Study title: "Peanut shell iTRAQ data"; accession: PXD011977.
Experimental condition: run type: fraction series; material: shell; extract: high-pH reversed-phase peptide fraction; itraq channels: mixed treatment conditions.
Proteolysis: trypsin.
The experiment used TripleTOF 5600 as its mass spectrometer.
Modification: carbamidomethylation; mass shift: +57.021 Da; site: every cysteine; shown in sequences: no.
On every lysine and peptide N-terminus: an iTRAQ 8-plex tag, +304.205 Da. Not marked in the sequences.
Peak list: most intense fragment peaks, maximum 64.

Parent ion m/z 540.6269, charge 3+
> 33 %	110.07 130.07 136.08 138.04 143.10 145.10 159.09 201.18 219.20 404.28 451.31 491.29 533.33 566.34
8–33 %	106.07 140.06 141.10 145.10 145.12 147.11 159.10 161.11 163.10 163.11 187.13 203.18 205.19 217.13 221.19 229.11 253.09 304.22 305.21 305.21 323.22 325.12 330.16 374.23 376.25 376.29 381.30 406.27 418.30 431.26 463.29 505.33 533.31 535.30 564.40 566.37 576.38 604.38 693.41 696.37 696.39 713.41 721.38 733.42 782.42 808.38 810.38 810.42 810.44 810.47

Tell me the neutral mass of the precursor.
The value is 1618.859 Da, the product of (m/z − 1.00728) and 3.

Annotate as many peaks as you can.
| m/z | ion |
|---|---|
| 451.31 | y1 |
| 566.34 | y2 |
| 713.41 | y3 |
| 810.47 | y4 |
| 404.28 | b1 |
| 533.33 | b2 |
| 696.39 | b3 |
| 810.42 | b4 |
| 376.29 | a1 |
| 505.33 | a2 |
| 782.42 | a4 |
| 810.44 | precursor++ |
| 136.08 | immonium Y |
| 305.21 | tag ion |

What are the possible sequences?
  VEYNPFN[Deamidated]K | confident

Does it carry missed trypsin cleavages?
No.

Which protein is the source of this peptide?
Agglutinin (Ahy_B09g099017, A0A444XSM6), residues 210 to 217.

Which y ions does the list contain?
y1, y2, y3 and y4.